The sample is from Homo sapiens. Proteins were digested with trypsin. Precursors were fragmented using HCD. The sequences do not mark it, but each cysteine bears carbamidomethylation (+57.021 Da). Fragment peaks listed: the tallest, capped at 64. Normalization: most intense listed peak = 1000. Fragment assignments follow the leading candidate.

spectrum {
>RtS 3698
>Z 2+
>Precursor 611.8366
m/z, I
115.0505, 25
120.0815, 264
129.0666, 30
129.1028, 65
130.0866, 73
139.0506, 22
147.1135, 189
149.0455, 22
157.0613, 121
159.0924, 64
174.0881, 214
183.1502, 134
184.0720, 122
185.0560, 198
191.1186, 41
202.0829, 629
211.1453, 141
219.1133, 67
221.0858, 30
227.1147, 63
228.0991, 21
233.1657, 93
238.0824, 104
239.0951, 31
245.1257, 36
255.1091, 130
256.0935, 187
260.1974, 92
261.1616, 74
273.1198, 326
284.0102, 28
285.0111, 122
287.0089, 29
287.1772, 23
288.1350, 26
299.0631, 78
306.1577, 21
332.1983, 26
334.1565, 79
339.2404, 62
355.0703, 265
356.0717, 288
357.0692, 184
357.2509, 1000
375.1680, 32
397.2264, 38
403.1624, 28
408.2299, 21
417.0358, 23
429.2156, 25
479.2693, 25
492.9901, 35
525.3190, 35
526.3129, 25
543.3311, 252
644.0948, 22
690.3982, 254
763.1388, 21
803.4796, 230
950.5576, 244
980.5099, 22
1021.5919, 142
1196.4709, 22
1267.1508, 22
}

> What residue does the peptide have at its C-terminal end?
That is lysine (K).

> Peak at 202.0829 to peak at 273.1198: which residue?
A difference of 71.0369 is observed; it matches alanine (A), residue mass 71.0371.

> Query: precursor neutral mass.
From (m/z − 1.00728) × 2 we get 1221.659 Da.

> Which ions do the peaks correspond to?
y1 (147.1135), y2 (260.1974), y3 (357.2509), y4 (543.3311), y5 (690.3982), y6 (803.4796), y7 (950.5576), y8 (1021.5919), b2 (202.0829), b3 (273.1198), y1-H2O (129.1028), y1-NH3 (130.0866), y3-H2O (339.2404), y4-H2O (525.3190), b2-H2O (184.0720), b2-NH3 (185.0560), b3-H2O (255.1091), b3-NH3 (256.0935), b4-NH3 (403.1624), a2 (174.0881), a3 (245.1257), int PL-CO (183.1502), int AF-CO (191.1186), int PL (211.1453), int AF (219.1133), int FL-CO (233.1657), int FL (261.1616), int AFL (332.1983), int FW (334.1565), int WPL (397.2264), int FLF (408.2299), int AFLF (479.2693), Imm-F (120.0815), Imm-W (159.0924)

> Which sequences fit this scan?
NSAFLFWPLK
Estimated confidence: 99%